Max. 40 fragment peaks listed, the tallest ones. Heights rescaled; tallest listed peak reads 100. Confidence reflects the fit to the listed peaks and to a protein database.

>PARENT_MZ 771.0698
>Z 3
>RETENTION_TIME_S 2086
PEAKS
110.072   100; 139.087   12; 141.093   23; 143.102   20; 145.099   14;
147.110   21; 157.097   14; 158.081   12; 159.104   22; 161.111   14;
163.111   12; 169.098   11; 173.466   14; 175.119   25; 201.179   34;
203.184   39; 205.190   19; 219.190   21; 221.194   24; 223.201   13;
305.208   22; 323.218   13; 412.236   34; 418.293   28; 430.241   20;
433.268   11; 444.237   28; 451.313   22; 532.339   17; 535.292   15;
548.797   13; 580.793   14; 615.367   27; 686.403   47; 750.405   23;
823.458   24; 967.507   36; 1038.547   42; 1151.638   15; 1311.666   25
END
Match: (+304.21)-INM(+15.99)AHLC(+57.02)IAGSHAVNGVAR - almost certain, 99%
Modifications: an iTRAQ 8-plex tag on the N-terminus, oxidation on M3 and carbamidomethylation on C7 | Matched intensity: 53% | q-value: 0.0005 | Precursor neutral mass: 2310.188 Da | Order taken from the database: M3-A4, G10-S11, V14-A18
Marked peaks:
y1 175.119
y6 615.367
y7 686.403
y8 823.458
y8++ 412.236
y10 967.507
y11 1038.547
y12 1151.638
y13 1311.666
b1 418.293
b2 532.339
b4 750.405
b5++ 444.237
b7++ 580.793
int(GV) 157.097
H immonium 110.072

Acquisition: The sample under study is from Sus scrofa domesticus. Sample details: run type: fraction series; strain: Duroc x Landrace x Large White crossbred; material: longissimus dorsi skeletal muscle; multiplexed diets: control (1.31% lysine), lysine deficiency (0.83% lysine), lysine rescue, pooled reference; fraction: 14. Digestion enzyme: trypsin. Which instrument and fragmentation? Orbitrap Fusion and HCD.